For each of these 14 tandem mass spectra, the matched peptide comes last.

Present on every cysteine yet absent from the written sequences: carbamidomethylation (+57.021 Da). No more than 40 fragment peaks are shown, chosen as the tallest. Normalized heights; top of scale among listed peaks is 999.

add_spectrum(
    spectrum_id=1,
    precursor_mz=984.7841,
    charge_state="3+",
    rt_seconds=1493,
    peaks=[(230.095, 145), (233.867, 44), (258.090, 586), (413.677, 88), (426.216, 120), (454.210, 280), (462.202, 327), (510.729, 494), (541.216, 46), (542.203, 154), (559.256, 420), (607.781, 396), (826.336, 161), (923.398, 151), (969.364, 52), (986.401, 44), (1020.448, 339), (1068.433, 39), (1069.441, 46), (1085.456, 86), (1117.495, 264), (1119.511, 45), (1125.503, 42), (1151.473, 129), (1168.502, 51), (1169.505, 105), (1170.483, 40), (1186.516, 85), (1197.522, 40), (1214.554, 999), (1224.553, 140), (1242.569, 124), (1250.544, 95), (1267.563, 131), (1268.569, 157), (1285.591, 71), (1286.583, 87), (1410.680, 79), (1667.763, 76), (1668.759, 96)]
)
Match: [+43.0058]-HYTNPSQDVTVPCPVPPPPPCCHPR
P(correct): 90%
Not ruled out: none
Assignments: 826.336 [y(6)] | 413.677 [y(6)++] | 923.398 [y(7)] | 462.202 [y(7)++] | 1020.448 [y(8)] | 510.729 [y(8)++] | 1117.495 [y(9)] | 559.256 [y(9)++] | 1214.554 [y(10)] | 607.781 [y(10)++] | 1410.680 [y(12)] | 1667.763 [y(14)] | 986.401 [b(8)] | 1085.456 [b(9)] | 1186.516 [b(10)] | 1285.591 [b(11)] | 1197.522 [y(10)-NH3] | 541.216 [b(4)-H2O] | 542.203 [b(4)-NH3] | 969.364 [b(8)-NH3] | 1068.433 [b(9)-NH3] | 1168.502 [b(10)-H2O] | 1267.563 [b(11)-H2O] | 1268.569 [b(11)-NH3] | 230.095 [int. PC-CO] | 258.090 [int. PC] | 454.210 [int. VPCP] | 1069.441 [b(9)-NH3 iso1] | 1286.583 [b(11) iso1] | 1668.759 [y(14) iso1]

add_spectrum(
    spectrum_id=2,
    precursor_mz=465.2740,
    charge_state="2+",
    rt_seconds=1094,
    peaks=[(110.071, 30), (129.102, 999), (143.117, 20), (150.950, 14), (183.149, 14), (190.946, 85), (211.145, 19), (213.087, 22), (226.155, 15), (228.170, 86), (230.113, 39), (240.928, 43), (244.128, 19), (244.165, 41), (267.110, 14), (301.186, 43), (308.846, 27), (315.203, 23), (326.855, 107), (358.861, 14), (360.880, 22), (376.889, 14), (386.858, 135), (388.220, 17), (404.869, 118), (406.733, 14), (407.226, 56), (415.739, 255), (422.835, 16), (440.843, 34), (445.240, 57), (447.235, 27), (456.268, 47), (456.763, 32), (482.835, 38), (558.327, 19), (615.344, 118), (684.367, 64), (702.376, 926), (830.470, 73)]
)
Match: VKSGLGSGPK
P(correct): 99%
Not ruled out: none
Assignments: 244.165 [y(2)] | 301.186 [y(3)] | 388.220 [y(4)] | 445.240 [y(5)] | 558.327 [y(6)] | 615.344 [y(7)] | 702.376 [y(8)] | 830.470 [y(9)] | 415.739 [y(9)++] | 228.170 [b(2)] | 315.203 [b(3)] | 129.102 [y(1)-H2O] | 226.155 [y(2)-H2O] | 684.367 [y(8)-H2O] | 406.733 [y(9)-H2O++] | 407.226 [y(9)-NH3++] | 211.145 [b(2)-NH3] | 456.268 [prec-H2O++] | 456.763 [prec-NH3++]

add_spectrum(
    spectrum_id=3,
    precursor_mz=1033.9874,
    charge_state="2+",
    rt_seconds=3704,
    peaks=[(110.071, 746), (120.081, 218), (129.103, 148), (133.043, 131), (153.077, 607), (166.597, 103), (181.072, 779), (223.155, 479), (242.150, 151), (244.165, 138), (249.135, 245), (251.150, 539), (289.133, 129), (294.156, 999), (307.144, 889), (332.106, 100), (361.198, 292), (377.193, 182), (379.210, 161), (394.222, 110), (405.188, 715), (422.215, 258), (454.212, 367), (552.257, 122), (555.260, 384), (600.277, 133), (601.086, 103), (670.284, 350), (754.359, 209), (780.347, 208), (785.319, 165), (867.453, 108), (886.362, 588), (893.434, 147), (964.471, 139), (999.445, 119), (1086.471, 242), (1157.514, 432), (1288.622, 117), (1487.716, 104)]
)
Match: [+43.0058]-HLQFNNIASITDDTFCK
P(correct): 99%
Not ruled out: none
Assignments: 307.144 [y(2)] | 454.212 [y(3)] | 555.260 [y(4)] | 670.284 [y(5)] | 785.319 [y(6)] | 886.362 [y(7)] | 999.445 [y(8)] | 1086.471 [y(9)] | 1157.514 [y(10)] | 181.072 [b(1)] | 294.156 [b(2)] | 422.215 [b(3)] | 129.103 [y(1)-H2O] | 289.133 [y(2)-H2O] | 405.188 [b(3)-NH3] | 552.257 [b(4)-NH3] | 780.347 [b(6)-NH3] | 893.434 [b(7)-NH3] | 964.471 [b(8)-NH3] | 153.077 [a(1)] | 394.222 [a(3)] | 242.150 [int. LQ] | 332.106 [int. TDD] | 110.071 [imm. H] | 120.081 [imm. F] | 133.043 [imm. C(cam)]

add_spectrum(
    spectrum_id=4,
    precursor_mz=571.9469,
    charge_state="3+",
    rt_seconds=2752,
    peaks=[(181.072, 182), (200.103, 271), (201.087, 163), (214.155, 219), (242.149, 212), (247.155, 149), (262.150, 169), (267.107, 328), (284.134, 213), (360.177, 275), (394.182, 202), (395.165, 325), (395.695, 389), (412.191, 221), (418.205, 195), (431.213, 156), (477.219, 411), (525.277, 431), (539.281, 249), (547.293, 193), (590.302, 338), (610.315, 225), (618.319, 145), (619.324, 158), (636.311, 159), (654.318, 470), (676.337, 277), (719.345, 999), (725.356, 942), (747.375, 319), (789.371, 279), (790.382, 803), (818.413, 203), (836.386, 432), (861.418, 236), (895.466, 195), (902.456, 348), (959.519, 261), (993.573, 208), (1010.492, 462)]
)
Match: [+43.0058]-HPQALEAAQAELQQH
P(correct): 99%
Not ruled out: none
Assignments: 284.134 [y(2)] | 412.191 [y(3)] | 525.277 [y(4)] | 654.318 [y(5)] | 725.356 [y(6)] | 181.072 [b(1)] | 477.219 [b(4)] | 590.302 [b(5)] | 719.345 [b(6)] | 360.177 [b(6)++] | 790.382 [b(7)] | 395.695 [b(7)++] | 861.418 [b(8)] | 431.213 [b(8)++] | 267.107 [y(2)-NH3] | 394.182 [y(3)-H2O] | 395.165 [y(3)-NH3] | 636.311 [y(5)-H2O] | 836.386 [y(7)-NH3] | 418.205 [y(7)-H2O++] | 200.103 [int. QA] | 201.087 [int. EA] | 214.155 [int. LQ-CO] | 242.149 [int. LQ] | 539.281 [int. PQALE] | 610.315 [int. PQALEA]

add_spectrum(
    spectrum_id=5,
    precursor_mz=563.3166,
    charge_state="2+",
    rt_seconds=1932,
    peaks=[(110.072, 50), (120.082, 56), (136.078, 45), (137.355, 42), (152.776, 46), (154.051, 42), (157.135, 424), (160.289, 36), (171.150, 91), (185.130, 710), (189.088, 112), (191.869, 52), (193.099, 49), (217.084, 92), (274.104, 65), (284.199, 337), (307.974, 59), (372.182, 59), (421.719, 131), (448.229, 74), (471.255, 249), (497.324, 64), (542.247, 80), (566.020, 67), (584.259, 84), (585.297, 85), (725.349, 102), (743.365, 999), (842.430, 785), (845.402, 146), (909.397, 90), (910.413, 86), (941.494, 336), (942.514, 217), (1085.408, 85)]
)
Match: ALVVGTHSWR
P(correct): 99%
Not ruled out: none
Assignments: 448.229 [y(3)] | 585.297 [y(4)] | 743.365 [y(6)] | 372.182 [y(6)++] | 842.430 [y(7)] | 421.719 [y(7)++] | 941.494 [y(8)] | 471.255 [y(8)++] | 185.130 [b(2)] | 284.199 [b(3)] | 725.349 [y(6)-H2O] | 157.135 [a(2)] | 110.072 [imm. H]

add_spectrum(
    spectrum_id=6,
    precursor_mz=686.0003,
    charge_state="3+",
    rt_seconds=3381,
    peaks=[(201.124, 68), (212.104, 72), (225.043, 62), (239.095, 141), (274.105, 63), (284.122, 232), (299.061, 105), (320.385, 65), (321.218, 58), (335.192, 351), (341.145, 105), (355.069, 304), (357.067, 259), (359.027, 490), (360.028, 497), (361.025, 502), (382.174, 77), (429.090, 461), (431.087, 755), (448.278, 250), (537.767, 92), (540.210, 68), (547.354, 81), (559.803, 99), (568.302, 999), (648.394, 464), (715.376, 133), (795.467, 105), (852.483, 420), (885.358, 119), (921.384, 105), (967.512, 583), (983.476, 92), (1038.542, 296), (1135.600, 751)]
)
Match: ASADSTTEGTPADGFTVLSTK
P(correct): 90%
Not ruled out: none
Assignments: 335.192 [y(3)] | 448.278 [y(4)] | 547.354 [y(5)] | 648.394 [y(6)] | 795.467 [y(7)] | 852.483 [y(8)] | 967.512 [y(9)] | 1038.542 [y(10)] | 1135.600 [y(11)] | 568.302 [y(11)++] | 921.384 [b(10)] | 212.104 [b(3)-H2O] | 201.124 [int. TV] | 274.105 [int. SAD] | 284.122 [int. PAD] | 341.145 [int. PADG]

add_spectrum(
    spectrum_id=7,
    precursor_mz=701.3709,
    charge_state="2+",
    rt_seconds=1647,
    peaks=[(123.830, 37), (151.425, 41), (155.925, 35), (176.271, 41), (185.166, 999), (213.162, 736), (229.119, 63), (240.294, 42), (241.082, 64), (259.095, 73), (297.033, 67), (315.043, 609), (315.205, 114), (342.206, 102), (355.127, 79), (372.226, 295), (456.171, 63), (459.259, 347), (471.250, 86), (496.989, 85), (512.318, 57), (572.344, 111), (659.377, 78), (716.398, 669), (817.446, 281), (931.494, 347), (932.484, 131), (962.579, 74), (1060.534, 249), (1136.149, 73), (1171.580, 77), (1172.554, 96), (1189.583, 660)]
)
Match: LVEENTGSLSGPAK
P(correct): 99%
Not ruled out: none
Assignments: 315.205 [y(3)] | 372.226 [y(4)] | 459.259 [y(5)] | 572.344 [y(6)] | 659.377 [y(7)] | 716.398 [y(8)] | 817.446 [y(9)] | 931.494 [y(10)] | 1060.534 [y(11)] | 1189.583 [y(12)] | 213.162 [b(2)] | 342.206 [b(3)] | 471.250 [b(4)] | 1171.580 [y(12)-H2O] | 1172.554 [y(12)-NH3] | 185.166 [a(2)] | 229.119 [int. VE] | 241.082 [int. EE-H2O] | 259.095 [int. EE]

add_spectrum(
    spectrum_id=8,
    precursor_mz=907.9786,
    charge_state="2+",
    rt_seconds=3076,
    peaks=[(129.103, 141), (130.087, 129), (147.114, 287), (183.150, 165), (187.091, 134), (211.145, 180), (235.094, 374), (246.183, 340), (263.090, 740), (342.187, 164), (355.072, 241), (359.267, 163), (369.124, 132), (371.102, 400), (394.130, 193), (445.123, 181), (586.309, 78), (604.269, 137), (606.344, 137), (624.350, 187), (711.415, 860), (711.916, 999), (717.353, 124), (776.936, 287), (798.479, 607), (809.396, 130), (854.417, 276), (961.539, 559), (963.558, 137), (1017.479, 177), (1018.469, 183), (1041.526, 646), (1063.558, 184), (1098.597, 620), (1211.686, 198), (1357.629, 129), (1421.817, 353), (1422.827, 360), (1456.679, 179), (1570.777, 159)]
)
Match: MMMPIIHYPNEVIVK
P(correct): 99%
Not ruled out: none
Assignments: 147.114 [y(1)] | 246.183 [y(2)] | 359.267 [y(3)] | 798.479 [y(7)] | 961.539 [y(8)] | 1098.597 [y(9)] | 1211.686 [y(10)] | 606.344 [y(10)++] | 1421.817 [y(12)] | 711.415 [y(12)++] | 776.936 [y(13)++] | 263.090 [b(2)] | 394.130 [b(3)] | 604.269 [b(5)] | 717.353 [b(6)] | 854.417 [b(7)] | 1017.479 [b(8)] | 1357.629 [b(11)] | 1456.679 [b(12)] | 129.103 [y(1)-H2O] | 130.087 [y(1)-NH3] | 235.094 [a(2)] | 183.150 [int. PI-CO] | 211.145 [int. PI] | 342.187 [int. MPI] | 624.350 [int. PIIHY] | 711.916 [y(12)++ iso1] | 1422.827 [y(12) iso1]

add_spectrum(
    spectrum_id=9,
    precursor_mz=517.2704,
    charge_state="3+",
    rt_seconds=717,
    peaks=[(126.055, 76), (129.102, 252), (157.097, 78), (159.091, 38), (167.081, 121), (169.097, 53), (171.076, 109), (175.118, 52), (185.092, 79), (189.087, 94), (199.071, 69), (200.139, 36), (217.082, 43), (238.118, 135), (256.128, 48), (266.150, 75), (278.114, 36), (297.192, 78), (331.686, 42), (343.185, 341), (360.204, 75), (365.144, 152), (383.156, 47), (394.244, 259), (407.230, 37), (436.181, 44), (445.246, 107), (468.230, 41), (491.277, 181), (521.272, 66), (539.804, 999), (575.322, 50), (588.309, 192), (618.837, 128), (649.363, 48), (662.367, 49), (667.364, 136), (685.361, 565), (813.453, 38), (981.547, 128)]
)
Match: Q[+0.9840]SPSAPPAKPPSTQR
P(correct): 99%
Not ruled out: none
Assignments: 175.118 [y(1)] | 588.309 [y(5)] | 685.361 [y(6)] | 343.185 [y(6)++] | 813.453 [y(7)] | 407.230 [y(7)++] | 981.547 [y(9)] | 491.277 [y(9)++] | 539.804 [y(10)++] | 575.322 [y(11)++] | 618.837 [y(12)++] | 667.364 [y(13)++] | 445.246 [y(13)+++] | 217.082 [b(2)] | 199.071 [b(2)-H2O] | 383.156 [b(4)-H2O] | 521.272 [b(11)-H2O++] | 189.087 [a(2)] | 157.097 [int. SP-CO] | 167.081 [int. SP-H2O] | 169.097 [int. AP] | 185.092 [int. SP] | 200.139 [int. AK] | 238.118 [int. PSA-H2O] | 256.128 [int. PSA] | 266.150 [int. APP] | 297.192 [int. PAK] | 394.244 [int. PPAK]

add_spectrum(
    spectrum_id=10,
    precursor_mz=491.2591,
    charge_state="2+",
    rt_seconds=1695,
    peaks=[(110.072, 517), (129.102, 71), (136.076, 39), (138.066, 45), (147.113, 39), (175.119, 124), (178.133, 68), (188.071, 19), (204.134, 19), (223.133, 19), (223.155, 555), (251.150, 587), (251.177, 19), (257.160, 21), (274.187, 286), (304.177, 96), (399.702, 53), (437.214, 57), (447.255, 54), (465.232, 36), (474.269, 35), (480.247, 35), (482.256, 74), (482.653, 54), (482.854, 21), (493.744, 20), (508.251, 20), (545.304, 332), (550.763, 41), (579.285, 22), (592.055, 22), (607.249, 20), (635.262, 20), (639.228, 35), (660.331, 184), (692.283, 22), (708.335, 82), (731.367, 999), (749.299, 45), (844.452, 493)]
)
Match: HLADAAEVR
P(correct): 99%
Not ruled out: none
Assignments: 175.119 [y(1)] | 274.187 [y(2)] | 474.269 [y(4)] | 545.304 [y(5)] | 660.331 [y(6)] | 731.367 [y(7)] | 844.452 [y(8)] | 251.150 [b(2)] | 437.214 [b(4)] | 508.251 [b(5)] | 579.285 [b(6)] | 708.335 [b(7)] | 257.160 [y(2)-NH3] | 304.177 [b(3)-H2O] | 223.155 [a(2)] | 482.256 [prec-H2O++] | 110.072 [imm. H]

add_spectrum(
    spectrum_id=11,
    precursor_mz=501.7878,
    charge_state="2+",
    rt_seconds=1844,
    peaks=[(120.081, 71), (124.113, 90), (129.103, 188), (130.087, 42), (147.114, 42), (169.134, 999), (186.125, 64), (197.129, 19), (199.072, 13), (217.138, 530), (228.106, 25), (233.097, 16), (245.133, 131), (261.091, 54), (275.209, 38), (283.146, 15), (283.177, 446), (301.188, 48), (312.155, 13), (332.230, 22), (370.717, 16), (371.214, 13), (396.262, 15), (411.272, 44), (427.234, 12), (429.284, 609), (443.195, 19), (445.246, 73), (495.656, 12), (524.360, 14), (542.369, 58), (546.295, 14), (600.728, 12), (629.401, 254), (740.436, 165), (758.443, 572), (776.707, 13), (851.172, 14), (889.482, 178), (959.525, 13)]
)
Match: LMESLPGKK
P(correct): 99%
Not ruled out: none
Assignments: 147.114 [y(1)] | 275.209 [y(2)] | 332.230 [y(3)] | 429.284 [y(4)] | 542.369 [y(5)] | 629.401 [y(6)] | 758.443 [y(7)] | 889.482 [y(8)] | 445.246 [y(8)++] | 245.133 [b(2)] | 129.103 [y(1)-H2O] | 130.087 [y(1)-NH3] | 411.272 [y(4)-H2O] | 740.436 [y(7)-H2O] | 370.717 [y(7)-H2O++] | 371.214 [y(7)-NH3++] | 443.195 [b(4)-H2O] | 217.138 [a(2)] | 186.125 [int. GK] | 233.097 [int. ME-CO] | 261.091 [int. ME] | 283.177 [int. PGK] | 396.262 [int. LPGK]

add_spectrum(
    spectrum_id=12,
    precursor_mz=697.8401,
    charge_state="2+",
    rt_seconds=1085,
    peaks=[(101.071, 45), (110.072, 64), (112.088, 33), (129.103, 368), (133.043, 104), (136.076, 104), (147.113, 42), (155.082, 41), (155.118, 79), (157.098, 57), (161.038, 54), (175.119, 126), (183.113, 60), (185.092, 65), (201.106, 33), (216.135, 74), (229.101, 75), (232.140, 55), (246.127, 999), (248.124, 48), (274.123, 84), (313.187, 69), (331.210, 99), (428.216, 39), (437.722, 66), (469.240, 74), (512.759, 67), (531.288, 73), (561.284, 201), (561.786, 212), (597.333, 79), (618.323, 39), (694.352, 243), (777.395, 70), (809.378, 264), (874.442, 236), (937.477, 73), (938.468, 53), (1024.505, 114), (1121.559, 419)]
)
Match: CLPSKDYAEVGR
P(correct): 99%
Not ruled out: none
Assignments: 175.119 [y(1)] | 232.140 [y(2)] | 331.210 [y(3)] | 531.288 [y(5)] | 694.352 [y(6)] | 809.378 [y(7)] | 937.477 [y(8)] | 469.240 [y(8)++] | 1024.505 [y(9)] | 512.759 [y(9)++] | 1121.559 [y(10)] | 561.284 [y(10)++] | 274.123 [b(2)] | 133.043 [a(1)] | 246.127 [a(2)] | 129.103 [int. VG-CO] | 157.098 [int. VG] | 185.092 [int. PS] | 216.135 [int. SK] | 313.187 [int. PSK] | 428.216 [int. PSKD] | 112.088 [imm. R-NH3] | 136.076 [imm. Y] | 561.786 [y(10)++ iso1]

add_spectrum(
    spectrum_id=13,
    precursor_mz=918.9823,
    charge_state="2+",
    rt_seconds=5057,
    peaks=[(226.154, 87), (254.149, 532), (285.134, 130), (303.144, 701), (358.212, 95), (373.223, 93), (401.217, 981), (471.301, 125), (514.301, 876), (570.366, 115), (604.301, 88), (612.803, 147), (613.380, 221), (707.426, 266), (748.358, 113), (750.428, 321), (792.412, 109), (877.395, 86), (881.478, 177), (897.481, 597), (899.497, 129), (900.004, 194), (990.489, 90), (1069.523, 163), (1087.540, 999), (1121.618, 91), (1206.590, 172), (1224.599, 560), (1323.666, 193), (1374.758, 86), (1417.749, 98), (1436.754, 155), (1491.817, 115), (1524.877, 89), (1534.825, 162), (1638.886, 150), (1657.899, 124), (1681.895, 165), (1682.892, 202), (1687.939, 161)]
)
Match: [+43.0058]-PLFLVHPIEGSTTVFH
P(correct): 99%
Not ruled out: none
Assignments: 303.144 [y(2)] | 748.358 [y(7)] | 877.395 [y(8)] | 990.489 [y(9)] | 1087.540 [y(10)] | 1224.599 [y(11)] | 612.803 [y(11)++] | 1323.666 [y(12)] | 1436.754 [y(13)] | 792.412 [y(14)++] | 254.149 [b(2)] | 401.217 [b(3)] | 514.301 [b(4)] | 750.428 [b(6)] | 1534.825 [b(14)] | 1681.895 [b(15)] | 285.134 [y(2)-H2O] | 1069.523 [y(10)-H2O] | 1206.590 [y(11)-H2O] | 1417.749 [b(13)-H2O] | 226.154 [a(2)] | 373.223 [a(3)] | 1682.892 [b(15) iso1]

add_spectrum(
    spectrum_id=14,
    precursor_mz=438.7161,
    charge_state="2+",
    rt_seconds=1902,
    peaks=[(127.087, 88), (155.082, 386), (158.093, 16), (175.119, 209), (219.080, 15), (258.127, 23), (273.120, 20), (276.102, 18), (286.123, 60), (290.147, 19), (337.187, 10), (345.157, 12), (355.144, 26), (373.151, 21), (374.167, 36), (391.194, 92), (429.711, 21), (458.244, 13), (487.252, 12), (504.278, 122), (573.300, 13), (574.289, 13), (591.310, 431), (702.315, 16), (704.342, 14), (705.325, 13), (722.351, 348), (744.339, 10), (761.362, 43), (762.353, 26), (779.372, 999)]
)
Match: PGMSLTDR
P(correct): 99%
Not ruled out: none
Assignments: 175.119 [y(1)] | 290.147 [y(2)] | 391.194 [y(3)] | 504.278 [y(4)] | 591.310 [y(5)] | 722.351 [y(6)] | 779.372 [y(7)] | 155.082 [b(2)] | 286.123 [b(3)] | 373.151 [b(4)] | 702.315 [b(7)] | 158.093 [y(1)-NH3] | 273.120 [y(2)-NH3] | 374.167 [y(3)-NH3] | 487.252 [y(4)-NH3] | 573.300 [y(5)-H2O] | 574.289 [y(5)-NH3] | 704.342 [y(6)-H2O] | 705.325 [y(6)-NH3] | 761.362 [y(7)-H2O] | 762.353 [y(7)-NH3] | 355.144 [b(4)-H2O] | 127.087 [a(2)] | 258.127 [a(3)] | 345.157 [a(4)] | 429.711 [prec-H2O++] | 219.080 [int. MS] | 276.102 [int. GMS]

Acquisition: Sample species: Homo sapiens. How were the ions fragmented? By HCD.